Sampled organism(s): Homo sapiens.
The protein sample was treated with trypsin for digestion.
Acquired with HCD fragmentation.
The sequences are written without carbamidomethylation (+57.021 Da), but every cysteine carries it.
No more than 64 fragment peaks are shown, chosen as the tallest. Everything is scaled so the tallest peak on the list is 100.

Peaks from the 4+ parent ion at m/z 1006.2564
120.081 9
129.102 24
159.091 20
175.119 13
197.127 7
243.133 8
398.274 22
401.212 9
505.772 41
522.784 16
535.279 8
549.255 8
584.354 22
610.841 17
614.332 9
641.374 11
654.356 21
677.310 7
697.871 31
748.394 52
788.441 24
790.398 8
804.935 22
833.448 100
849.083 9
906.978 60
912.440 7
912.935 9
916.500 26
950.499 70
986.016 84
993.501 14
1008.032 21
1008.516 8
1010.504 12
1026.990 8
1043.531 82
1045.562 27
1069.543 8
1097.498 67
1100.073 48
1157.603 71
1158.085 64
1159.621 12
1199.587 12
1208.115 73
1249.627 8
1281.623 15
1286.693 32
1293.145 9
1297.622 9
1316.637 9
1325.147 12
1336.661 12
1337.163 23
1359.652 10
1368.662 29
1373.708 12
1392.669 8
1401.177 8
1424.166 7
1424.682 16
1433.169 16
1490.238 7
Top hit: KVGLWGFQQIESSM[+15.9949]TDLDASFGLTSSPIPGLEGRPER (confidence 99%)
PTMs: oxidation on M14 | Formula: C177H277N47O58S | Precursor error: +1.8 ppm | Protein match: Zinc finger C3HC-type protein 1 (ZC3HC1, Q86WB0) | Neutral mass: 4020.996 Da | Order not fixed by the main ion series: K1-L4, P27-I28, P29-E32, G33-R34, P35-E36
Peak assignments:
120.081 9 Imm-F
129.102 24 ?
159.091 20 Imm-W
175.119 13 y1
197.127 7 ?
243.133 8 IE internal
398.274 22 b4
401.212 9 y3
505.772 41 y9(2+)
522.784 16 b9(2+)
535.279 8 ?
549.255 8 ?
584.354 22 b5
610.841 17 y11(2+)
614.332 9 y5
641.374 11 b6
654.356 21 y12(2+)
677.310 7 ?
697.871 31 y13(2+)
748.394 52 y14(2+)
788.441 24 b7
790.398 8 ?
804.935 22 y15(2+)
833.448 100 y16(2+)
849.083 9 ?
906.978 60 y17(2+)
912.440 7 b16(2+)
912.935 9 b16(2+) 13C
916.500 26 b8
950.499 70 y18(2+)
986.016 84 y19(2+)
993.501 14 y28(3+)
1008.032 21 ?
1008.516 8 ?
1010.504 12 ?
1026.990 8 ?
1043.531 82 y20(2+)
1045.562 27 ?
1069.543 8 ?
1097.498 67 ?
1100.073 48 y21(2+)
1157.603 71 y22(2+)
1158.085 64 ?
1159.621 12 ?
1199.587 12 y23-NH3(2+)
1208.115 73 y23(2+)
1249.627 8 y24-CH4SO(2+)
1281.623 15 y24(2+)
1286.693 32 b11
1293.145 9 y25-CH4SO(2+)
1297.622 9 ?
1316.637 9 y25-NH3(2+)
1325.147 12 y25(2+)
1336.661 12 y26-CH4SO(2+)
1337.163 23 y26-CH4SO(2+) 13C
1359.652 10 y26-H2O(2+)
1368.662 29 y26(2+)
1373.708 12 b12
1392.669 8 b26-H2O(2+)
1401.177 8 y27-CH4SO(2+)
1424.166 7 y27-H2O(2+)
1424.682 16 y27-NH3(2+)
1433.169 16 y27(2+)
1490.238 7 ?